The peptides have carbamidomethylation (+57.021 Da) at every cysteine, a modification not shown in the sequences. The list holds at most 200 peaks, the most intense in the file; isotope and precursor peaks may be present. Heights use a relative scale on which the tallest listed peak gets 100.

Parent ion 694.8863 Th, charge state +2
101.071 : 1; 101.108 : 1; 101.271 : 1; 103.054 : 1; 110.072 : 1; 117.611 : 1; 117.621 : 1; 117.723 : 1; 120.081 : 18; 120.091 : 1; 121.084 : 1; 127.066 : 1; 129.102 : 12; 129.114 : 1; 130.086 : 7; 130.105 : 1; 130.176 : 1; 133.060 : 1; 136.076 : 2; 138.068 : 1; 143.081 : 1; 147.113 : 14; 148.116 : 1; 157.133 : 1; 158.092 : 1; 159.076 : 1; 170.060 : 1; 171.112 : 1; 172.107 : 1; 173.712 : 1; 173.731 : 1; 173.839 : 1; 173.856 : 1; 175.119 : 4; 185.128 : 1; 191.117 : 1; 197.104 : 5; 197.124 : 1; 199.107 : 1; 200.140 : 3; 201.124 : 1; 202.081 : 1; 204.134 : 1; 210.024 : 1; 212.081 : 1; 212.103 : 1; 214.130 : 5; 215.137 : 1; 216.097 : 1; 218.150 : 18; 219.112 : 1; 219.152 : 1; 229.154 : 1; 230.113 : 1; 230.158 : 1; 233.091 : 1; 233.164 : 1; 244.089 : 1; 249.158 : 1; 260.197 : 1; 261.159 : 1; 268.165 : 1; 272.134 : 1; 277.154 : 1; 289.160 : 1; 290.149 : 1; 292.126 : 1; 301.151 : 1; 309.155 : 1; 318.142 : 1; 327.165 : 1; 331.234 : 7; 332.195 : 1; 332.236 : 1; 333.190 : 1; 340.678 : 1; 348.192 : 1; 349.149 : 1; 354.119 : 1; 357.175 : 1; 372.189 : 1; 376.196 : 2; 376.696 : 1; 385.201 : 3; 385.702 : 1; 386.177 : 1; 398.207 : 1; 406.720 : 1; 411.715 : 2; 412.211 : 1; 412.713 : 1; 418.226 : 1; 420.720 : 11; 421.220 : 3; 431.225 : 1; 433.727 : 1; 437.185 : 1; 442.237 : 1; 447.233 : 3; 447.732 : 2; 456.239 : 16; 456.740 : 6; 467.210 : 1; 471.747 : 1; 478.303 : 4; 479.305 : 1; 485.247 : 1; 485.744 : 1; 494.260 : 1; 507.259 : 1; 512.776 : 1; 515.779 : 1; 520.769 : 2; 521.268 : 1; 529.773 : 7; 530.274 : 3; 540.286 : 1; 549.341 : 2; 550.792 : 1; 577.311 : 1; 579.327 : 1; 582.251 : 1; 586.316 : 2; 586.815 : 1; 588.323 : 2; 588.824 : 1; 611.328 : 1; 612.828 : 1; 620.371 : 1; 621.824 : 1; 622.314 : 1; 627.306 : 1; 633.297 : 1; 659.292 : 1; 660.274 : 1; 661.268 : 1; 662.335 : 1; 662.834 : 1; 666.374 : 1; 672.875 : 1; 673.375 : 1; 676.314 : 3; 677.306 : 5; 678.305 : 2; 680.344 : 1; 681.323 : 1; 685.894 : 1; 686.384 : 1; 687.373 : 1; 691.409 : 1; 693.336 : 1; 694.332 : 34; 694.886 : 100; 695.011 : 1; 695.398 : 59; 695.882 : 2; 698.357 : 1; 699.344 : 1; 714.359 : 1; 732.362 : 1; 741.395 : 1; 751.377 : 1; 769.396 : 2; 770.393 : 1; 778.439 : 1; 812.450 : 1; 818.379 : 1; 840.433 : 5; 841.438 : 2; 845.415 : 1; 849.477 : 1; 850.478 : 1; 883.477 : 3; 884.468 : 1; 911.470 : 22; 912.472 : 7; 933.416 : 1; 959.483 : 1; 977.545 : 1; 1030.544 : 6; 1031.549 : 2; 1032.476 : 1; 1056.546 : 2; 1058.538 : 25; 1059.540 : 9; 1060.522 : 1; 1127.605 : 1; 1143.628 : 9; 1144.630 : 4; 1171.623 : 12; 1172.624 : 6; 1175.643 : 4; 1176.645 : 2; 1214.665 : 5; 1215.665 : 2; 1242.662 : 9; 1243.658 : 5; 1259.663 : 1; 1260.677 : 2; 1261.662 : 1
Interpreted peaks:
y1 +K	147.113
y2 +A	218.150
y3 +L	331.234
y4 +F	478.303
y5 +A	549.341
y6 +A	620.371
y7 +A	691.409
y8 +S	778.439
y9 +A	849.477
y10 +Q	977.545
y12 +PT	1175.643
y12++	588.323
y13++ +R	666.374
b2 +GR	214.130
b5 +PTQ	540.286
b6 +A	611.328
b7 +S	698.357
b8 +A	769.396
b8++	385.201
b9 +A	840.433
b9++	420.720
b10 +A	911.470
b10++	456.239
b11 +F	1058.538
b11++	529.773
b12 +L	1171.623
b12++	586.316
b13 +A	1242.662
y1-H2O	129.102
y1-NH3	130.086
y2-H2O	200.140
y2-NH3	201.124
b2-NH3	197.104
b7-H2O	680.344
b7-H2O++	340.678
b8-H2O++	376.196
b9-H2O++	411.715
b9-NH3++	412.211
b10-H2O++	447.233
b11-H2O++	520.769
b12-H2O++	577.311
b13-H2O++	612.828
a8	741.395
a10	883.477
a11	1030.544
a12	1143.628
a13	1214.665
p++	694.886
internal AA	143.081
internal LA-CO	157.133
internal AS	159.076
internal PT-CO	171.112
internal LA	185.128
internal AF-CO	191.117
internal PT	199.107
internal TQ-H2O	212.103
internal AF	219.112
internal TQ	230.113
internal FL-CO	233.164
internal FL	261.159
internal AAF	290.149
internal TQA	301.151
internal PTQ-H2O	309.155
internal PTQ	327.165
internal AFL	332.195
internal PTQA	398.207
immonium Q	101.071
immonium K	101.108
immonium F	120.081
immonium R	129.114
immonium F isotope	121.084
y1-H2O isotope	130.105
y1 isotope	148.116
y2 isotope	219.152
y3 isotope	332.236
b8-H2O++ isotope	376.696
b8++ isotope	385.702
b9-NH3++ isotope	412.713
b9++ isotope	421.220
b10-H2O++ isotope	447.732
b10++ isotope	456.740
y4 isotope	479.305
b11-H2O++ isotope	521.268
b11++ isotope	530.274
b12++ isotope	586.815
y12++ isotope	588.824
b8 isotope	770.393
b9 isotope	841.438
y9 isotope	850.478
b10 isotope	912.472
a11 isotope	1031.549
b11 isotope	1059.540
a12 isotope	1144.630
b12 isotope	1172.624
y12 isotope	1176.645
a13 isotope	1215.665
b13 isotope	1243.658
Likeliest peptide: GRPTQASAAAFLAK - 99%
PTMs: none
Monoisotopic mass: 1387.7572 Da
Organism: Segatella baroniae
Neutral mass: 1387.758 Da

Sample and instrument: Taxonomy: Segatella baroniae B14. The sample: strain: B14; material: cells; medium: M2-B. The enzyme used for digestion was trypsin. Spectra were recorded on Q Exactive HF using HCD fragmentation.